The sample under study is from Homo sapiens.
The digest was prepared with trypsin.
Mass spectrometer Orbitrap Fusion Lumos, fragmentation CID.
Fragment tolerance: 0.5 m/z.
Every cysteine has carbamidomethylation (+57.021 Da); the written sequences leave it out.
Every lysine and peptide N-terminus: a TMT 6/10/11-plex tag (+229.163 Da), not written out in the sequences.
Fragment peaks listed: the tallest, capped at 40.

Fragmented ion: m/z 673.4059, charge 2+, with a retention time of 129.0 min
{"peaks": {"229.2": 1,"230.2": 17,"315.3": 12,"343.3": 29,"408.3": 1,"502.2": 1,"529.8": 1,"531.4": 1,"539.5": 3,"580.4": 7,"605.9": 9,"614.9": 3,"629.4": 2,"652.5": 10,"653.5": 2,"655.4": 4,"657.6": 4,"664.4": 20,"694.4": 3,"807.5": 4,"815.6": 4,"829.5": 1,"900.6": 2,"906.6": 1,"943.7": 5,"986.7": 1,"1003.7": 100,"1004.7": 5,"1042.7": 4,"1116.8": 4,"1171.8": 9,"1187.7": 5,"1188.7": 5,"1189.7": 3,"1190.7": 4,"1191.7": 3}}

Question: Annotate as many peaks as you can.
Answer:
a(1)+	315.3
b(1)+	343.3
b(3)+	539.5
b(4)+	652.5
b(4)+ isotope	653.5
parent-H2O++	664.4
y(5)+	694.4
y(6)+	807.5
b(5)+	815.6
b(6)+	943.7
y(8)+	1003.7
y(8)+ isotope	1004.7
b(7)+	1042.7
b(8)+	1171.8

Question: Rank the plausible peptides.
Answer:
- LPVLYQVER, 99%

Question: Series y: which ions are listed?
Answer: y5, y6 and y8.

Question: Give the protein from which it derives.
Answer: Acyl-coenzyme A thioesterase 8 (ACOT8, O14734), residues 92 to 100.